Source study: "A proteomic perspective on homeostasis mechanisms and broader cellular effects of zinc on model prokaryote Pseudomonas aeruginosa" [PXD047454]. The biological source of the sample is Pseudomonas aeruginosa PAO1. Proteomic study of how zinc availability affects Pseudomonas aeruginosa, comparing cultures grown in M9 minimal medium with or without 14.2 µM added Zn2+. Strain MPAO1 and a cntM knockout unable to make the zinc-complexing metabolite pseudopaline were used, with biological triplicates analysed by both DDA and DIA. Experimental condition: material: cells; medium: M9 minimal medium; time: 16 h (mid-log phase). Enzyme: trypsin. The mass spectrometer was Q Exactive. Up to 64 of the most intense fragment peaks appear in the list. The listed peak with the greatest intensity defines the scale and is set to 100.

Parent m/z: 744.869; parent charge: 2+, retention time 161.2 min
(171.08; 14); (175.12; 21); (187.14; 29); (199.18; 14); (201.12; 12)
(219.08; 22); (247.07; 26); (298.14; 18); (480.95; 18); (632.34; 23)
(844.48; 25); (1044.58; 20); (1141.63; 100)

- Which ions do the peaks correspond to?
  {"175.12": "y1 +R", "632.34": "y5", "844.48": "y7 +VL", "1044.58": "y9 +AE", "1141.63": "y10 +P", "247.07": "b2 +DM", "219.08": "a2", "298.14": "int PAE"}

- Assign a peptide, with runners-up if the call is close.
  #1 DMTPAEVLTELNR 99%

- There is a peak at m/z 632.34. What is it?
  The ion y5 accounts for m/z 632.34: the last 5 residues (TELNR), charge 1+.

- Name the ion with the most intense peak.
  m/z 1141.63 is assigned as y10, that is, the last 10 residues (PAEVLTELNR), charge 1+.

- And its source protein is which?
  Argininosuccinate synthase (argG, Q9HY84), residues 238 to 250.